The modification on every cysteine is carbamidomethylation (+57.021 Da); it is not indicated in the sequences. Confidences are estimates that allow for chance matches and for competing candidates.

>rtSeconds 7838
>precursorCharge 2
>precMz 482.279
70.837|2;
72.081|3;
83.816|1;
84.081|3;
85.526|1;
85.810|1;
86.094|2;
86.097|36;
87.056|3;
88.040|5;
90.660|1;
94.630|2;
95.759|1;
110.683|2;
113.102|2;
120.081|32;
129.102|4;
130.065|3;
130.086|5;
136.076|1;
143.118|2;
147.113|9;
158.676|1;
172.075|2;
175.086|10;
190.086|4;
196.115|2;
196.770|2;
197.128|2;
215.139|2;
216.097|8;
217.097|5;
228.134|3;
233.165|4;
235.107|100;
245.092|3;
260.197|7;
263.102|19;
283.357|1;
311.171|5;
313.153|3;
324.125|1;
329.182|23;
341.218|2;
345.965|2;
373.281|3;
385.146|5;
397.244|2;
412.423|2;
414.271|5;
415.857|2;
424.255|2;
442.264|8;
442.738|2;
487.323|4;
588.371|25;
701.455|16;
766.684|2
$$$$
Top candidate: DFITNLLK
Reliability: secure, 99%
Could also be: -
PTMs: none; Elemental formula: C45H74N10O13; Calculated mass: 962.5437 Da; Share of listed intensity explained: 80%; Cleavages seen: 6 of 7; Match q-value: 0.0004; Observed mass: 962.543 Da; Order not fixed by the main ion series: D1-F2
Assignments: 84.081: immonium K-17, 86.097: immonium L/I, 87.056: immonium N, 88.040: a1, 120.081: immonium F, 129.102: y1-18, 130.086: y1-17, 147.113: y1, 197.128: internal IT-18, 215.139: internal IT, 216.097: internal TN, 228.134: internal NL, 235.107: a2, 245.092: b2-18, 260.197: y2, 263.102: b2, 311.171: internal ITN-18, 329.182: internal ITN, 341.218: internal NLL, 373.281: y3, 442.264: internal ITNL, 487.323: y4, 588.371: y5, 701.455: y6

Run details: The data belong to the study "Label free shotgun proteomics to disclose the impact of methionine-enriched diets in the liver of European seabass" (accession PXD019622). Sample from Dicentrarchus labrax. Recorded for this sample: material: liver; time: 85 days of feeding. The protein sample was treated with trypsin for digestion. For these measurements the instrument was Q Exactive.